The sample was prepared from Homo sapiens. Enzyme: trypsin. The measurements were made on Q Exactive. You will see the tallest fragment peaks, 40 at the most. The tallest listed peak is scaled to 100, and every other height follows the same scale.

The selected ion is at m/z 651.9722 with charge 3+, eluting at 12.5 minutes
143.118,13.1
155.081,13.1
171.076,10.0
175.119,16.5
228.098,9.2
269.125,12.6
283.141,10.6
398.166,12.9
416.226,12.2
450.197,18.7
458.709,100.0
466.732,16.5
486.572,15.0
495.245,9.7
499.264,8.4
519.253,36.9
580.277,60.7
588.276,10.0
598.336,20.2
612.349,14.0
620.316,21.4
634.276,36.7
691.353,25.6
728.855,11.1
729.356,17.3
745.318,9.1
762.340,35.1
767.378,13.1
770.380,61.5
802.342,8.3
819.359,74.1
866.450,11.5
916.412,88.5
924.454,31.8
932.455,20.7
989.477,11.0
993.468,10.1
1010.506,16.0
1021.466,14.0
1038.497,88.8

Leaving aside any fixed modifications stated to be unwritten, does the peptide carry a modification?
None.

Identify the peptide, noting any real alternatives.
GDVGIRGDPGNPGQDSQER, 99%

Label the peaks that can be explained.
{"458.709": "y8++", "1038.497": "b11", "916.412": "y8", "819.359": "y7", "770.380": "b8", "519.253": "y4", "634.276": "y5", "762.340": "y6", "924.454": "b10", "598.336": "b6", "450.197": "y8-NH3++", "175.119": "y1", "1010.506": "a11", "1021.466": "b11-NH3", "155.081": "internal PG", "398.166": "internal PGQD", "269.125": "internal PGN", "283.141": "internal PGQ", "588.276": "b13-NH3++", "745.318": "y6-NH3"}

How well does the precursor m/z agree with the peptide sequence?
The expected m/z is 651.9718, making the error +0.6 ppm.

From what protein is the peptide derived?
Collagen alpha-3(VI) chain (COL6A3, P12111), residues 2149 to 2167.

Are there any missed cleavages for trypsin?
1, C-terminal to R6.

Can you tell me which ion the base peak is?
m/z 458.709 corresponds to y8++, i.e. the last 8 residues (PGQDSQER), charge 2+.